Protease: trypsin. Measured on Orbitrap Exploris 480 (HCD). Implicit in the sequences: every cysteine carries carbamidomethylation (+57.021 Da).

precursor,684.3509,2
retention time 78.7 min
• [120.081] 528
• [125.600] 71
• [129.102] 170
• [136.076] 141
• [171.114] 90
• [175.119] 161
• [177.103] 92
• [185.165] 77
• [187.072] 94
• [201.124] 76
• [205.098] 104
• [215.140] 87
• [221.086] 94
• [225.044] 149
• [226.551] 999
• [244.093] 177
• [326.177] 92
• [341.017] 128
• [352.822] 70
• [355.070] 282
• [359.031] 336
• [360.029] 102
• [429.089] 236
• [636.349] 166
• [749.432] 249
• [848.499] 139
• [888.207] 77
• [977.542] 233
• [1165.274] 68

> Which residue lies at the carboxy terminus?
R, arginine.

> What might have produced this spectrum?
DAGFEVIYQGIR (prob. 0.99)

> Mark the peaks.
120.08 imm(F) | 749.43 y6 | 977.54 y8 | 244.09 b3 | 636.35 y5 | 175.12 y1 | 136.08 imm(Y) | 848.50 y7 | 187.07 b2

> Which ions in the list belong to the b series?
b2 and b3.

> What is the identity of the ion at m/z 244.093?
m/z 244.093: b3, the first 3 residues (DAG), charge 1+.

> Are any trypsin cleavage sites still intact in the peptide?
No, none.

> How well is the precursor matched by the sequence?
Theoretical m/z = 684.3513, thus error = -0.6 ppm.